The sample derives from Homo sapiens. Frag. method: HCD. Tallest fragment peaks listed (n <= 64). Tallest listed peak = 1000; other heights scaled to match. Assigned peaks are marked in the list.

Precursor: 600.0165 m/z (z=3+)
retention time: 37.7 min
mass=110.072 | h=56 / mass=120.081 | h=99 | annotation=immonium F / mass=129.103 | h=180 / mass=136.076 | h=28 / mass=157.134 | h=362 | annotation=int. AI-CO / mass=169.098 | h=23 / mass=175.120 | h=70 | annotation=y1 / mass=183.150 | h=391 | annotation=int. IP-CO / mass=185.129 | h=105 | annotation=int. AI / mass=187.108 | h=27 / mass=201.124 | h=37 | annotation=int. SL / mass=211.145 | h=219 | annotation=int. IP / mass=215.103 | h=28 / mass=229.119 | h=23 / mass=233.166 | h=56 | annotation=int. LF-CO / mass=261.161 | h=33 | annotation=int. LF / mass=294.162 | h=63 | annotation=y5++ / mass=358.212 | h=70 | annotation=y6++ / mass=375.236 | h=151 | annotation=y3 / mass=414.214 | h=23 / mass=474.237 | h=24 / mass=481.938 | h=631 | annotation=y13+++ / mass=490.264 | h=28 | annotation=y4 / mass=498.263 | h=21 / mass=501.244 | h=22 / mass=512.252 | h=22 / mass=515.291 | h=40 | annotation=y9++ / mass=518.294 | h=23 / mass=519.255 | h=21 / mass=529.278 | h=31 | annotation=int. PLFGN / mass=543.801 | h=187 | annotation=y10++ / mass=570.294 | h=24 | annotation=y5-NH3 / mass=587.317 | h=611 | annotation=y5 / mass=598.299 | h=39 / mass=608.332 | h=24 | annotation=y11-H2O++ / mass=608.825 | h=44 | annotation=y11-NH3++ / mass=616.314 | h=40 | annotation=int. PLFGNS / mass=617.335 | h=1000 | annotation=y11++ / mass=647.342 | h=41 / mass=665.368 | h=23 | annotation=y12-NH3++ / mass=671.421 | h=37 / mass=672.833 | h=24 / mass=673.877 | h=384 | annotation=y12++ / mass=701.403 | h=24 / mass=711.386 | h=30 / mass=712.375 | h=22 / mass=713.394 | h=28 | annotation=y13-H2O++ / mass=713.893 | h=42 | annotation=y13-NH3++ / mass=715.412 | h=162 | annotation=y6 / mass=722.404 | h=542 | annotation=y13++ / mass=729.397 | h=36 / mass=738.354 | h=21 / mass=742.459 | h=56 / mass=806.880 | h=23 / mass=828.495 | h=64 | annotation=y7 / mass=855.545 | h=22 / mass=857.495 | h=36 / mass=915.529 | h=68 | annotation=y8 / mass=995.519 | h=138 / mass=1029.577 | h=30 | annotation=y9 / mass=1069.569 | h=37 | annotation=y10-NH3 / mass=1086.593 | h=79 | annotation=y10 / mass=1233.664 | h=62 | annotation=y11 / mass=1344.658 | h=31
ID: [+42.0106]-KAIPLFGNSLKPDSLR (fair); K[+42.0106]AIPLFGNSLKPDSLR (speculative)
The fragments leave the site open.
Protein: Aldo-keto reductase family 7 member A3 (AKR7A3, O95154); Residues: 77-92; Measured neutral mass: 1797.028 Da